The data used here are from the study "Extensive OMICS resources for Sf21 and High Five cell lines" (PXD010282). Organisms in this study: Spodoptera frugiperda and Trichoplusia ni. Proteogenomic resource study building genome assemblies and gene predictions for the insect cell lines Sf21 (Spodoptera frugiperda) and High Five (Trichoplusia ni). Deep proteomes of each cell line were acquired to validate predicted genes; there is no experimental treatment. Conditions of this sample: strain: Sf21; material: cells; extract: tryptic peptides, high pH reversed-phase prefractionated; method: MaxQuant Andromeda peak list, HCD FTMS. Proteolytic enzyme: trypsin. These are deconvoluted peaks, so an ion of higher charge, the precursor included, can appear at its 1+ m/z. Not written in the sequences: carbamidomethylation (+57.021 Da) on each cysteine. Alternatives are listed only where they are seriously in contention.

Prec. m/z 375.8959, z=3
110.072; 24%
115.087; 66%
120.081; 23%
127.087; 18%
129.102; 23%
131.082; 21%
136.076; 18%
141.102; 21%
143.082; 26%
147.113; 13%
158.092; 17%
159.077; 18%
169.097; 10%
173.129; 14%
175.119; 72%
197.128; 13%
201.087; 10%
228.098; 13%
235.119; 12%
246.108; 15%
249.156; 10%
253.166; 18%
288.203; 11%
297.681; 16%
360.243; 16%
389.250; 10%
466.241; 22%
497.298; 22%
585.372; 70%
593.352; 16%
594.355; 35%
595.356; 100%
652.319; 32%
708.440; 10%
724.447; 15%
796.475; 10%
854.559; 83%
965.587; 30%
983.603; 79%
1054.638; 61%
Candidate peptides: {"AAELRPVLTR": "confident"}
Mods: none; Formula: C49H88N16O14; Calculated mass: 1124.6666 Da; Share of listed intensity explained: 50%; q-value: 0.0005; Precursor neutral mass: 1124.666 Da; Order taken from the database: L4-R5, P6-V7, L8-T9
Annotated peaks:
a2+	115.087
b2+	143.082
y1-NH3+	158.092
y1+	175.119
int(PV)	197.128
int(AE)	201.087
y3+	389.250
y5+	585.372
y6-NH3+	724.447
y7+	854.559
y8-H2O+	965.587
y8+	983.603
y9+	1054.638